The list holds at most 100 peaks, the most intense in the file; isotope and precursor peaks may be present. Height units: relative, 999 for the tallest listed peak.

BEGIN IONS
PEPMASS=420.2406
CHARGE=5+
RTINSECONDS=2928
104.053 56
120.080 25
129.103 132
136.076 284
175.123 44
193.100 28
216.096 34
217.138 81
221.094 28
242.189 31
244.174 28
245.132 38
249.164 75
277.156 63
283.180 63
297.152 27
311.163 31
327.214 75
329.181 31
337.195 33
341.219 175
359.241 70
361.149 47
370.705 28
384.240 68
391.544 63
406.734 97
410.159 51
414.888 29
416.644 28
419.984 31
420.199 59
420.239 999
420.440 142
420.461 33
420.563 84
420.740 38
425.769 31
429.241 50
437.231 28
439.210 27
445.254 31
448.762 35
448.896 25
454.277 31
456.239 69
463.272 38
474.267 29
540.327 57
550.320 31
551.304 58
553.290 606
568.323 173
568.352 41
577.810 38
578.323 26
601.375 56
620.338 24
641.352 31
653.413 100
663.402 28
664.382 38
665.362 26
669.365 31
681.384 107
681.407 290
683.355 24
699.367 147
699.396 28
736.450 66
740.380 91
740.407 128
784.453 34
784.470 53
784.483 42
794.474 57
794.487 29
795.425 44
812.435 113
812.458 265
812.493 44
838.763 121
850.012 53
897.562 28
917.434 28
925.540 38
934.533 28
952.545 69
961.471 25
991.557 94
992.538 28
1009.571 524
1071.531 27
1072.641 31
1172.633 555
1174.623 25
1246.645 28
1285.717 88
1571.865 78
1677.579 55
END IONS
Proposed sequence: LNRPSLMIYGGTIKPGHSR
Estimated confidence: near certain, 99%
Molecular formula: C92H153N29O25S; Matched intensity: 68%; Bond coverage: 13 of 18; Source protein: dihydroxy-acid dehydratase (CHLRE_03g206600v5, A8IX80); Location: 181-199; Precursor neutral mass: 2096.167 Da
Ion assignments:
| m/z | ion |
|---|---|
| 104.053 | imm(M) |
| 136.076 | imm(Y) |
| 175.123 | y1 |
| 193.100 | internal YG-CO |
| 221.094 | internal YG |
| 242.189 | internal IK |
| 245.132 | y2-NH3 |
| 249.164 | internal IY-CO |
| 277.156 | internal IY |
| 283.180 | internal KPG |
| 337.195 | y10 3+ |
| 384.240 | b3 |
| 391.544 | y11 3+ |
| 406.734 | b7 2+ |
| 416.644 | prec-H2O 5+ |
| 420.239 | prec 5+ |
| 420.440 | prec 5+ 13C |
| 429.241 | y12 3+ |
| 439.210 | y4-NH3 |
| 445.254 | internal SLMI |
| 454.277 | b8-H2O 2+ |
| 456.239 | y4 |
| 463.272 | b8 2+ |
| 550.320 | b5-H2O |
| 551.304 | b5-NH3 |
| 553.290 | y5 |
| 568.323 | b5 |
| 577.810 | y11-H2O 2+ |
| 653.413 | a6 |
| 663.402 | b6-H2O |
| 664.382 | b6-NH3 |
| 681.384 | y6 |
| 681.407 | b6 |
| 794.474 | y7 |
| 795.425 | b7-NH3 |
| 812.435 | b7 |
| 812.458 | b15-H2O 2+ |
| 925.540 | b8 |
| 934.533 | y9-H2O |
| 952.545 | y9 |
| 991.557 | y10-H2O |
| 992.538 | y18 2+ |
| 1009.571 | y10 |
| 1172.633 | y11 |
| 1285.717 | y12 |

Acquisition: The sample was sourced from Chlamydomonas reinhardtii. The sample: strain: CC-2895 6145c mt-; genotype: wild type; material: cells; medium: Tris-acetate-phosphate (TAP); time: mid-log phase; treatment: N-propargylmaleimide labelling. Protease: trypsin. Acquisition was done on TripleTOF 5600.